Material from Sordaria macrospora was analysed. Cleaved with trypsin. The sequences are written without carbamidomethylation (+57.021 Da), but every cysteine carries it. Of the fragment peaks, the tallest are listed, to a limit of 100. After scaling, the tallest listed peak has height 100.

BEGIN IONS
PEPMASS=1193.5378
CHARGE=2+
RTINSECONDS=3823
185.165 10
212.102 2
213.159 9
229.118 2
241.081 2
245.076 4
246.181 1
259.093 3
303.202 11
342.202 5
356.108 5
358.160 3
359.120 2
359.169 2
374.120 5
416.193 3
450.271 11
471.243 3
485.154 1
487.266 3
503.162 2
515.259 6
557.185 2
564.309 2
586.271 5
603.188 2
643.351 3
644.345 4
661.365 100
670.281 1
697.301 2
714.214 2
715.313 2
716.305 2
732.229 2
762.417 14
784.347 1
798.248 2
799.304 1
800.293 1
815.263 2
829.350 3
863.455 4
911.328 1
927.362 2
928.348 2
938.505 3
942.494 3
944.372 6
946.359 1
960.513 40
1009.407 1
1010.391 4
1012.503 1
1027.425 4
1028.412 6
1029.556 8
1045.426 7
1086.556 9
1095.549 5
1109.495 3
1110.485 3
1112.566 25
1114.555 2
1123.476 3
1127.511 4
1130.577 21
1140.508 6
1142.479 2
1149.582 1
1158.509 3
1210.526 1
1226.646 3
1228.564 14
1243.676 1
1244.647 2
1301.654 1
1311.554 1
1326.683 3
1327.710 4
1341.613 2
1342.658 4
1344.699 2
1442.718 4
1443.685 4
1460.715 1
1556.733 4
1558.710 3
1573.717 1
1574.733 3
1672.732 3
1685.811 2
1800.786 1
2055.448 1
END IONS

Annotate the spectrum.
- 246.181: y2
- 303.202: y3
- 450.271: y4
- 564.309: y5
- 661.365: y6
- 762.417: y7
- 863.455: y8
- 960.513: y9
- 1127.511: y10
- 1228.564: y11
- 1800.786: y16
- 213.159: b2
- 342.202: b3
- 471.243: b4
- 586.271: b5
- 715.313: b6
- 829.350: b7
- 944.372: b8
- 1045.426: b9
- 1158.509: b10
- 644.345: y6-17
- 942.494: y9-18
- 1109.495: y10-18
- 1110.485: y10-17
- 1130.577: y11-98
- 1243.676: y12-98
- 1344.699: y13-98
- 697.301: b6-18
- 927.362: b8-17
- 1027.425: b9-18
- 1028.412: b9-17
- 1140.508: b10-18
- 185.165: a2
- 212.102: int. PN
- 229.118: int. VE
- 241.081: int. EE-18
- 245.076: int. ED
- 259.093: int. EE
- 356.108: int. EED-18
- 358.160: int. VEE
- 359.120: int. DEN
- 359.169: int. PNF
- 374.120: int. EED
- 416.193: int. PNFG
- 503.162: int. EEDE
- 515.259: int. PNFGV

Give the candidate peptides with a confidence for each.
LVEEDENDTITS(+79.97)PTTPNFGVK [99%]